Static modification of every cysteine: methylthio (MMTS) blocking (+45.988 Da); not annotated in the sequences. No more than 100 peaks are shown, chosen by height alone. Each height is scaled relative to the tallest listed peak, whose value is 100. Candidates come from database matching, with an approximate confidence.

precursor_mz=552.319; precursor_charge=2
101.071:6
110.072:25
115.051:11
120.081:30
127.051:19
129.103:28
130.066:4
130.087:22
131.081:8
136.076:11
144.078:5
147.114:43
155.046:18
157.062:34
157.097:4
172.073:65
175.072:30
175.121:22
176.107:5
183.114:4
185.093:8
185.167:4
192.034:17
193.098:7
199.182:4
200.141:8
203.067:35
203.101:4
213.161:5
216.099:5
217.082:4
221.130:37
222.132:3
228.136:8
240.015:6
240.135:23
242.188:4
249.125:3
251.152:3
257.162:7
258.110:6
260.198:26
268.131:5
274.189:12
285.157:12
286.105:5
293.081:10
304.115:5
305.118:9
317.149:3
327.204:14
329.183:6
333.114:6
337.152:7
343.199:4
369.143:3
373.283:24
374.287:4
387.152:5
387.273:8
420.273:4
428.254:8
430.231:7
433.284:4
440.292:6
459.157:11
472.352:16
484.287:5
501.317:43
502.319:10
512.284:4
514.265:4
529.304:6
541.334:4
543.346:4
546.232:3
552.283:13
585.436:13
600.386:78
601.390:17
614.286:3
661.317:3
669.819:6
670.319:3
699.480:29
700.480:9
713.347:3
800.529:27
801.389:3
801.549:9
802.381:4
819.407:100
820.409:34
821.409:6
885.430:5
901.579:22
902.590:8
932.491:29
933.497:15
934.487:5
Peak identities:
- y1+ +K, 147.114
- y2+ +L, 260.198
- y3+ +I, 373.283
- y4+ +V, 472.352
- y5+ +L, 585.436
- y6+ +N, 699.480
- y7+ +T, 800.529
- y8+ +T, 901.579
- b2+ +SD, 203.067
- b3+ +T, 304.115
- y1-H2O+, 129.103
- y1-NH3+, 130.087
- y2-H2O+, 242.188
- b3-H2O+, 286.105
- b4-H2O+, 387.152
- b6-H2O+, 614.286
- b7-H2O+, 713.347
- a2+, 175.072
- TTN internal, 317.149
- NLV internal, 327.204
- TNL internal, 329.183
- TNLV internal, 428.254
- TTNL internal, 430.231
- NLVI internal, 440.292
- y3+ isotope, 374.287
- y6+ isotope, 700.480
- y8+ isotope, 902.590
Suggested sequence: SDTTNLVILK
Confidence: very high
Elemental formula: C48H86N12O17
Explained intensity: 30%
Bonds covered: 8 of 9
Observed mass: 1102.623 Da

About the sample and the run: The analysed material came from Saccharomyces cerevisiae. Sample conditions: material: mitochondria; method: Orbitrap Exploris 480, DDA positive mode. Digestion protease: trypsin.